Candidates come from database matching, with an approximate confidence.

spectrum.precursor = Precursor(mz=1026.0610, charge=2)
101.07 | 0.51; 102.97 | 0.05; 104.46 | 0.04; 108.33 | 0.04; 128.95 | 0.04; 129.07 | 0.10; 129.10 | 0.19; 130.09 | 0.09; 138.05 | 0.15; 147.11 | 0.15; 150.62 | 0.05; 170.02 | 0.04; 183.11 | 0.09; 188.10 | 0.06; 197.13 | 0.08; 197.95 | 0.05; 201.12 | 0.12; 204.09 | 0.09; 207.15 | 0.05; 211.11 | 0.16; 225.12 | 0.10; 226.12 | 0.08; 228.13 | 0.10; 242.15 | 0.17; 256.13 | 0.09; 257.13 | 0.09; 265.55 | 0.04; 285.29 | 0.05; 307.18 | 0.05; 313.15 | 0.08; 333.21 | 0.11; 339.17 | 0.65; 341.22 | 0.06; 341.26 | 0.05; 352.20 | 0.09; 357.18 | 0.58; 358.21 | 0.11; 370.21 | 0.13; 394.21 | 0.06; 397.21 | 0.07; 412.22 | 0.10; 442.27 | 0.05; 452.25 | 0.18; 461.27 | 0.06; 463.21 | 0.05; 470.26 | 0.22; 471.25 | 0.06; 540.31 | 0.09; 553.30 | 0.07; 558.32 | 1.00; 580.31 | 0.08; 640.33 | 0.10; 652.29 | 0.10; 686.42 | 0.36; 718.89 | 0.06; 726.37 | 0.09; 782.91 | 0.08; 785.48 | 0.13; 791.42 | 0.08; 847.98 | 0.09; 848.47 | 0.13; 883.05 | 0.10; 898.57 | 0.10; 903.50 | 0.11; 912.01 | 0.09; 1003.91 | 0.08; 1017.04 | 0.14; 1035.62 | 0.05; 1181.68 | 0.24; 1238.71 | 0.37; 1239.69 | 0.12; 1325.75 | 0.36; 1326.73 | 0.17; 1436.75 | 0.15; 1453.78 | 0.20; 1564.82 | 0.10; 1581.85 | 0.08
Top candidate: EVQLQQSGPE(cam)LVKPGASVK
Conf.: fair
Neutral mass: 2050.107 Da
Fragment annotation: 558.32: y6; 339.17: b3-H2O; 357.18: b3; 101.07: Imm-Q; 1238.71: y12; 1325.75: y13; 686.42: y7; 1181.68: y11; 470.26: b4; 1453.78: y14; 129.10: y1-H2O; 452.25: b4-H2O; 242.15: int(QL); 211.11: b2-H2O; 1436.75: y14-NH3; 147.11: y1; 1017.04: precursor-H2O^2+; 848.47: y16^2+ iso1; 370.21: int(QLQ); 785.48: y8; 201.12: a2; 333.21: y3; 903.50: y17-NH3^2+; 1564.82: y15-NH3; 412.22: int(PGASV); 898.57: y9; 228.13: int(VQ); 129.07: int(GA); 257.13: int(QQ); 847.98: y16^2+; 540.31: y6-H2O; 912.01: y17^2+; 130.09: y1-NH3; 726.37: b6; 782.91: y15-NH3^2+; 226.12: int(PGA); 580.31: b5-H2O; 791.42: y15^2+; 1581.85: y15; 313.15: int(PGAS); 397.21: int(PE(cam)L); 461.27: y5; 718.89: y14-NH3^2+; 341.22: int(VQL); 442.27: a4

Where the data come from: Cleaved with trypsin. Acquisition: HCD on Q Exactive HF.